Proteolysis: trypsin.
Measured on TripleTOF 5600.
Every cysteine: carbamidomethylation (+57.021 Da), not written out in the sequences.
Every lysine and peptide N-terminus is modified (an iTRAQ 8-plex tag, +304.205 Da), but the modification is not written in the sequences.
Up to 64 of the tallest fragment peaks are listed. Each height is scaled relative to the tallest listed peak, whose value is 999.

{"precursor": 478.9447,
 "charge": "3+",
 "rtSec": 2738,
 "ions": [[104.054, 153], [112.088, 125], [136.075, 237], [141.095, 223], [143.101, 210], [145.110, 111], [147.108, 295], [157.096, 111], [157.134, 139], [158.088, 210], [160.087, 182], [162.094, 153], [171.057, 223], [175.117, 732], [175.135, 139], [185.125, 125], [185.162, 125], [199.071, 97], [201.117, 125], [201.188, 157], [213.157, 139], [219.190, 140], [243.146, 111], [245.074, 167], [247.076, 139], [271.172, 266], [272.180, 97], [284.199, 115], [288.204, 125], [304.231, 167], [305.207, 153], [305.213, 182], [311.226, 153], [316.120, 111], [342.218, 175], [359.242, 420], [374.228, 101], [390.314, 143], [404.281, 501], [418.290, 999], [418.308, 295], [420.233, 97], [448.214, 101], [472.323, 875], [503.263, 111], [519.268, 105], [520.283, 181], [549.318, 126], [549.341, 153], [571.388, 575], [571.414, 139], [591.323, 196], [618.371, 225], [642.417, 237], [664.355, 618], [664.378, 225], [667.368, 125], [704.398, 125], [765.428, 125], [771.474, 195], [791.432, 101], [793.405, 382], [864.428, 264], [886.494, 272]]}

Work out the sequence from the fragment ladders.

The precursor at m/z 478.9447 with charge 3+ has a neutral mass of 1433.812 Da.

y series (read from the C-terminus; start 19.018, water plus a proton):
y1 175.117: +156.099 = R
y2 288.204: +113.087 = L/I
y3 359.242: +71.038 = A
y4 472.323: +113.081 = L/I
y5 571.388: +99.065 = V
y6 642.417: +71.029 = A
y7 771.474: +129.057 = E
y8 886.494: +115.020 = D
End of the y ladder to MH+: 548.33 = a gap that could be F + P, or L/I + M, after taking off the terminal +304.21

Here is the b series, read from the N-terminus and starting from a proton (1.007):
b1 418.290: +417.283 = L/I with the terminal +304.21
b2 549.341: +131.051 = M
b3 664.355: +115.014 = D
b4 793.405: +129.050 = E
b5 864.428: +71.023 = A

Assigned peptide LMDEAVLALR, theoretical mass 1433.822 Da. Caveat: nothing in these steps tells L from I.

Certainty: confident, 99%
Peaks accounted for:
* 175.117 = y1
* 288.204 = y2
* 359.242 = y3
* 472.323 = y4
* 571.388 = y5
* 642.417 = y6
* 771.474 = y7
* 886.494 = y8
* 418.290 = b1
* 549.341 = b2
* 664.355 = b3
* 793.405 = b4
* 864.428 = b5
* 271.172 = y2-NH3
* 342.218 = y3-NH3
* 157.134 = int. LA-CO
* 185.125 = int. LA
* 185.162 = int. VL-CO
* 213.157 = int. VL
* 245.074 = int. DE
* 104.054 = imm M
* 112.088 = imm R-NH3
* 305.213 = tag ion